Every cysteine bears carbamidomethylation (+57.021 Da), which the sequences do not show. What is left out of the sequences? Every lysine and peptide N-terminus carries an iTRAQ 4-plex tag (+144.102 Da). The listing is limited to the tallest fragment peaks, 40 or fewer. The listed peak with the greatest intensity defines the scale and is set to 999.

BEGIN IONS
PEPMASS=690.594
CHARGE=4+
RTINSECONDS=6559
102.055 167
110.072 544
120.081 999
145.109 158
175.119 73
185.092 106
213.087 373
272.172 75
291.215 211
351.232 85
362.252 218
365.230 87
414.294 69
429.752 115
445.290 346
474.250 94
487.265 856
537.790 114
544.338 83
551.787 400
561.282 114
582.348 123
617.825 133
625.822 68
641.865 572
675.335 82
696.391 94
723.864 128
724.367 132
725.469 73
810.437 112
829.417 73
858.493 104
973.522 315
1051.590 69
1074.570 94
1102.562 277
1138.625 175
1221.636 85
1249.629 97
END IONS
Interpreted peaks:
- 291.215: y1
- 362.252: y2
- 414.294: b2
- 365.230: b5^2
- 858.493: b6
- 429.752: b6^2
- 973.522: b7
- 487.265: b7^2
- 1102.562: b8
- 551.787: b8^2
- 1249.629: b9
- 445.290: y3-CH4SO
- 582.348: y4-CH4SO
- 696.391: y5-CH4SO
- 810.437: y6-CH4SO
- 544.338: b3-NH3
- 1074.570: a8
- 1221.636: a9
- 185.092: internal-PD-CO
- 213.087: internal-PD
- 102.055: immonium E
- 110.072: immonium H
- 120.081: immonium F
- 145.109: whole tag
Interpretation: LRFPAEDEFPDLSSHNNHM(ox)AK
Posterior probability: 0.90
Competing matches: none found
Mods: oxidation on M19; Chemical formula: C115[13C]6H183N33[15N]2O37S; Theoretical neutral mass: 2758.3377 Da; Matched intensity: 75%; From protein: Creatine kinase B-type (Ckb, Q04447); Location: 12-32; Taxon: Mus musculus; Order not fixed by the main ion series: L1-R2, F3-A5, P10-M19

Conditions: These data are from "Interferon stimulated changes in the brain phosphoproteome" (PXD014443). The sample derives from Mus musculus. Recorded for this sample: material: primary astrocytes; extract: singly phosphorylated peptides; fraction: 2. Peptides were generated by digestion with trypsin. The spectra were recorded on Q Exactive.